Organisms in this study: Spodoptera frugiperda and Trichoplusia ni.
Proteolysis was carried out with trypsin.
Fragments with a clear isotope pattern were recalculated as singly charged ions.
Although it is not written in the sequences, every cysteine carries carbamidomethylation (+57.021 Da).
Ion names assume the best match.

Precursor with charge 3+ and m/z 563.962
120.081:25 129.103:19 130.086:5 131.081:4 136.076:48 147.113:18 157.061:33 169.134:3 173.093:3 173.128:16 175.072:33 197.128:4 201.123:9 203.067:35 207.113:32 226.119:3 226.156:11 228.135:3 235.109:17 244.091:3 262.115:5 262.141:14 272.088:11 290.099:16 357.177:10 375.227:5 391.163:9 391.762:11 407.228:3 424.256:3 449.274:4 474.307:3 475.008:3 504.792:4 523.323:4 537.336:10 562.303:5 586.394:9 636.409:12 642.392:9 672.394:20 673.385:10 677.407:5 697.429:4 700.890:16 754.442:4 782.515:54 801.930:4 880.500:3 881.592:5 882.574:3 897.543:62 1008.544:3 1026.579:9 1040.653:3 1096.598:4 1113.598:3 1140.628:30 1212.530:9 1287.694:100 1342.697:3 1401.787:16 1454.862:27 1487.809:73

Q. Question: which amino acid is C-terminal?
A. Lysine [K].

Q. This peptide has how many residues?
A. Peptide length = 15 residues.

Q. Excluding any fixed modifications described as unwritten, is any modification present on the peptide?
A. No, there is none to report.

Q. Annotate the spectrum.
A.
120.08  Imm-F
129.10  y1-H2O
130.09  y1-NH3
147.11  y1
173.13  internal-SL-CO
175.07  a2
201.12  internal-SL
203.07  b2
226.16  internal-PK
244.09  internal-NE
262.14  y2
272.09  b3-H2O
290.10  b3
375.23  y3
391.16  internal-FNE
449.27  y8^2
504.79  y9-H2O^2
523.32  internal-PKPSI
562.30  y10-NH3^2
636.41  internal-PKPSII
672.39  y6
700.89  y12^2
801.93  y14^2
897.54  y8
1026.58  y9
1140.63  y10
1287.69  y11
1487.81  y13

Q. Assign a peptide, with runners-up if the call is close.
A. SDSLFNEPKPSIIDK
Match probability: 0.99
Close rivals: nothing close

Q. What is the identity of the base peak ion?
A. At m/z 1287.694: y11, corresponding to the last 11 residues (FNEPKPSIIDK), charge 1+.